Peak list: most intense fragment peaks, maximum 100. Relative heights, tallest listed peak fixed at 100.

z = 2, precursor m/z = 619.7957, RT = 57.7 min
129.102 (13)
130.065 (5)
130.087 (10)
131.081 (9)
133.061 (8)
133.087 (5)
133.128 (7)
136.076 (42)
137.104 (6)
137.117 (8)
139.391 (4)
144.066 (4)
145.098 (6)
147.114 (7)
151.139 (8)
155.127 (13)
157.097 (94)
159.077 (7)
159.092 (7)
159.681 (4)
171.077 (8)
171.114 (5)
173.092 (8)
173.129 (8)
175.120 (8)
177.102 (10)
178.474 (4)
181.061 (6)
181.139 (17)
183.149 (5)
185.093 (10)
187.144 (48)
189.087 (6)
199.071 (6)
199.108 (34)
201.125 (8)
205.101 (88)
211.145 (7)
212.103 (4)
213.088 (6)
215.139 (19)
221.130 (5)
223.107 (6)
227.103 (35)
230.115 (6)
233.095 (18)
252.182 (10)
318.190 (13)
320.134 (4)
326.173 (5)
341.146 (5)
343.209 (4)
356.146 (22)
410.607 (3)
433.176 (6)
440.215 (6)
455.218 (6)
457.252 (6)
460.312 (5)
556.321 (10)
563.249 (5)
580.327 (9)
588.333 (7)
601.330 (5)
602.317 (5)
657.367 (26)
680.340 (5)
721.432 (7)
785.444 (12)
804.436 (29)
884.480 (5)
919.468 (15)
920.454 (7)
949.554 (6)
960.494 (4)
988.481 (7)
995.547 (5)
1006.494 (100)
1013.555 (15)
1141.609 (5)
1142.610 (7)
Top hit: TMSDFTVFER(+6.02) (99%)
Modified residues: a heavy SILAC label on R10; Elemental formula: C48[13C]6H81N13O18S; Mass error: +1.9 ppm; Source protein: GATOR2 complex protein MIOS (MIOS, Q9NXC5); Protein positions: 346-355
Annotated peaks: 181.139 = y1 | 457.252 = y3 | 556.321 = y4 | 657.367 = y5 | 804.436 = y6 | 919.468 = y7 | 1006.494 = y8 | 233.095 = b2 | 988.481 = y8-H2O | 205.101 = a2

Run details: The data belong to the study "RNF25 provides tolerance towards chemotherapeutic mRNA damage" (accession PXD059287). Source species: Homo sapiens. Conditions of this sample: strain: HAP1; material: cells; dose: 5 µM; time: 4 hours; extract: diGly (ubiquitin remnant) peptide enrichment. The proteins underwent trypsin digestion. Tandem mass spectra were obtained on Q Exactive Plus by means of HCD fragmentation.